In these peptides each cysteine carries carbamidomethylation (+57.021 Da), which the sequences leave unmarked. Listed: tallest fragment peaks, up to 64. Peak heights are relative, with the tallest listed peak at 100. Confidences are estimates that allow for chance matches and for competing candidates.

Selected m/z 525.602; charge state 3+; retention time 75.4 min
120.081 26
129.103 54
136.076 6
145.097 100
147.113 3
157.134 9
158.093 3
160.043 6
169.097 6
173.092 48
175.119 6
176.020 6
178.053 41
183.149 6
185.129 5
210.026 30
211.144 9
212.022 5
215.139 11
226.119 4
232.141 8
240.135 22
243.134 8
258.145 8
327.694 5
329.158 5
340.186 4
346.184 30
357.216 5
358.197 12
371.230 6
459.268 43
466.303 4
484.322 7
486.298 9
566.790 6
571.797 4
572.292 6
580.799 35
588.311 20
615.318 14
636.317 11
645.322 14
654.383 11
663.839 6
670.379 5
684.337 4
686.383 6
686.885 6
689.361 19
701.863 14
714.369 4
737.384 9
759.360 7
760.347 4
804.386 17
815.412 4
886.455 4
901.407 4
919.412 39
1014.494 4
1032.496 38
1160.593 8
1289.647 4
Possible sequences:
- TAIEKLDDTELNGR (90%)
Modifications: none; Formula: C65H111N19O26; Theoretical neutral mass: 1573.7948 Da; Matched intensity: 66%; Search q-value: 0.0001; Protein match: Serine-arginine protein 55 (B52, P26686); Observed mass: 1573.784 Da
Fragment matches: 175.119 y1 | 232.141 y2 | 346.184 y3 | 459.268 y4 | 588.311 y5 | 689.361 y6 | 804.386 y7 | 919.412 y8 | 1032.496 y9 | 1160.593 y10 | 580.799 y10++ | 1289.647 y11 | 645.322 y11++ | 701.863 y12++ | 737.384 y13++ | 173.092 b2 | 886.455 b8 | 615.318 b11++ | 158.093 y1-NH3 | 329.158 y3-NH3 | 901.407 y8-H2O | 1014.494 y9-H2O | 571.797 y10-H2O++ | 572.292 y10-NH3++ | 636.317 y11-H2O++ | 145.097 a2 | 157.134 internal AI-CO | 185.129 internal AI | 215.139 internal IE-CO | 240.135 internal EK-H2O | 243.134 internal IE | 258.145 internal EK | 357.216 internal KLD | 371.230 internal IEK

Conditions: Species of origin: Drosophila melanogaster. Sample details: material: whole adult flies; extract: anti-GFP immunoprecipitate. The protein sample was treated with trypsin for digestion. Spectrometer: Q Exactive.